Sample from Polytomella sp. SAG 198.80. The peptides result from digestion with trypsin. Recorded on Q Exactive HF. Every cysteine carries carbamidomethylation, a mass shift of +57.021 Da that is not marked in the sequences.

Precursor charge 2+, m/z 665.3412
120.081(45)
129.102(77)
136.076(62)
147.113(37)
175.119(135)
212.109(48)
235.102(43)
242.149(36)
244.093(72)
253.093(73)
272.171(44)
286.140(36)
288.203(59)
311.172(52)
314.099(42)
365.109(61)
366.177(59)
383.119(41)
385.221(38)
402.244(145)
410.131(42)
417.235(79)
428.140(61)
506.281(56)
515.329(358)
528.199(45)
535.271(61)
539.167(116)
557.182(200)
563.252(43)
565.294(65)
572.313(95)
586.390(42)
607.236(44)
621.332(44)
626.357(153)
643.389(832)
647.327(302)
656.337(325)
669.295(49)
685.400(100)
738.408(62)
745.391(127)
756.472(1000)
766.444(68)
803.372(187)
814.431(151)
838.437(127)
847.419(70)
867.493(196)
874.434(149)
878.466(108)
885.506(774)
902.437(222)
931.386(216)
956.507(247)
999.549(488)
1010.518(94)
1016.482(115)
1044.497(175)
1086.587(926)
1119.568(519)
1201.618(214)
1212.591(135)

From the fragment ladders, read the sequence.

The 2+ precursor at m/z 665.3412 corresponds to a neutral mass of 1328.668 Da.

Start at 19.018 (water plus a proton) and follow the y series from the C-terminus:
y1 175.119: +156.101 = R
y2 288.203: +113.084 = L/I
y3 402.244: +114.041 = N
y4 515.329: +113.085 = L/I
y5 643.389: +128.060 = Q
y6 756.472: +113.083 = L/I
y7 885.506: +129.034 = E
y8 999.549: +114.043 = N
y9 1086.587: +87.038 = S
y10 1201.618: +115.031 = D
Remainder from the last y ion to MH+: 128.06 = Q

The matching peptide is QDSNELQLNLR; 1328.668 Da is its calculated mass. The ladders do not distinguish L from I.

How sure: 99%
Peak assignments:
175.12: y1
242.15: int LQ
244.09: b2
288.20: y2
314.10: b3-NH3
385.22: y3-NH3
402.24: y3
428.14: b4-NH3
515.33: y4
557.18: b5-NH3
626.36: y5-NH3
643.39: y5
656.34: prec-H2O²⁺
756.47: y6
885.51: y7
999.55: y8
1086.59: y9
1201.62: y10